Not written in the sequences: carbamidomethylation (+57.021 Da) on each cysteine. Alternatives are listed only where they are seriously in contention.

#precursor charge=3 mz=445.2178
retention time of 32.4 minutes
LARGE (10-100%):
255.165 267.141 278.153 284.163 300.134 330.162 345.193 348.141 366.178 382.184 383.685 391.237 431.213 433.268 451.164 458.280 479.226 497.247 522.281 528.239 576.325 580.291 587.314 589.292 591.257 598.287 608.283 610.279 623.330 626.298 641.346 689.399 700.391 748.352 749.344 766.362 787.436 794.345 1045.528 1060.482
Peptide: ENRPEWMIMK [secure, 99%]
Modifications: none | Calculated mass: 1332.6319 Da | Precursor mass error: -0.2 ppm | Backbone bonds with an ion: 4 of 9 | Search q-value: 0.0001 | Source protein: DNA-directed RNA polymerase subunit beta' (rpoC, A5FIJ4) | Residues: 252-261
Assigned peaks:
278.153,y2
382.184,b3-H2O
391.237,y3
431.213,int WMI
497.247,b4
522.281,y4
608.283,b5-H2O

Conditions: The sample under study is from Flavobacterium johnsoniae. Digestion of the proteins employed trypsin. Analysis was carried out on timsTOF Pro.